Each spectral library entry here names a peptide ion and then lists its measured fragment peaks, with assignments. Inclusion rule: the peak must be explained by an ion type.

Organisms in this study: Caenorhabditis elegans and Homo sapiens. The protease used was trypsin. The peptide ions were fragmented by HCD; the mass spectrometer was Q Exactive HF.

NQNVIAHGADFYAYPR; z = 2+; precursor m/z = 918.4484
[136.08, 22][imm Y] [175.12, 27][y1]
[214.12, 11][NV internal] [226.08, 23][b2-NH3]
[243.11, 94][b2] [255.15, 14][y2-NH3]
[272.17, 23][y2] [327.20, 10][NVI internal]
[340.12, 17][b3-NH3] [357.15, 70][b3]
[428.22, 17][a4] [439.19, 14][b4-NH3]
[456.22, 54][b4] [506.27, 8][y4]
[598.78, 27][y10 2+] [623.31, 9][b6-NH3]
[634.29, 15][y11 2+] [669.33, 8][y5]
[777.40, 8][b7] [797.38, 8][y14 2+]
[816.41, 57][y6] [817.40, 8][b8-NH3]
[909.93, 9][p-NH3 2+] [931.43, 11][y7]
[1002.46, 12][y8] [1059.49, 87][y9]
[1196.55, 85][y10] [1267.59, 100][y11]
[1380.67, 63][y12] [1479.73, 16][y13]
Confidence: 99%